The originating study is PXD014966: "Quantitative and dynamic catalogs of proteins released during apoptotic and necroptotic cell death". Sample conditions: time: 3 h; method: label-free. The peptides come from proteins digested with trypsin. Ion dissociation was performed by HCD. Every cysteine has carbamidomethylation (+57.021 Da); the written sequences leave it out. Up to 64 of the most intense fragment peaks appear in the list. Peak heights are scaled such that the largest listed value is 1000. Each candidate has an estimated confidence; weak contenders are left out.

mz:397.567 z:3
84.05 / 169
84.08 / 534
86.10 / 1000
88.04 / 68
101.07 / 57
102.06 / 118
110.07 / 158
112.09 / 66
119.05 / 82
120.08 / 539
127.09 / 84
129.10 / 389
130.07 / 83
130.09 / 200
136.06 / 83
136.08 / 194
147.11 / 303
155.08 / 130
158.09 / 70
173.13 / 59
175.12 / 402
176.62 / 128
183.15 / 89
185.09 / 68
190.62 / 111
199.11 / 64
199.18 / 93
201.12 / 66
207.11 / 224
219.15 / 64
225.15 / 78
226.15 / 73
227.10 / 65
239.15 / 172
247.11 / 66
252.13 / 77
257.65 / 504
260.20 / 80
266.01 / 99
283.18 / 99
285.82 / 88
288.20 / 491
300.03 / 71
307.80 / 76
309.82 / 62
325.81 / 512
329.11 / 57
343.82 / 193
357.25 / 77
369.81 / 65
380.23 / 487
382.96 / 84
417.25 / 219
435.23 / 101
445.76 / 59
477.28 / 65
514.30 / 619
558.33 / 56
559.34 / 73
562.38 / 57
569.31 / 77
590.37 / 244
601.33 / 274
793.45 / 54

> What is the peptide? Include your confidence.
1. KPGPPLSPEIR [0.99]

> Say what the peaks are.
{"y1": 175.12, "y2": 288.20, "y3": 417.25, "y4": 514.30, "y4++": 257.65, "y5": 601.33, "b2": 226.15, "b3": 283.18, "b4": 380.23, "b4++": 190.62, "b5": 477.28, "b5++": 239.15, "b6": 590.37, "y1-NH3": 158.09, "y7-H2O": 793.45, "y8-H2O++": 445.76, "a6": 562.38, "PG-CO internal": 127.09, "PG internal": 155.08, "LS-CO internal": 173.13, "SP internal": 185.09, "PE-CO internal": 199.11, "LS internal": 201.12, "PE internal": 227.10, "PGP internal": 252.13, "imm. E-H2O": 84.05, "imm. K-NH3": 84.08, "imm. L/I": 86.10, "imm. E": 102.06, "imm. R-NH3": 112.09}

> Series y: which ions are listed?
y1, y2, y3, y4 and y5.

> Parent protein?
Chromosome alignment-maintaining phosphoprotein 1 (CHAMP1, Q96JM3), residues 421 to 431.

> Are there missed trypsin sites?
The peptide contains none.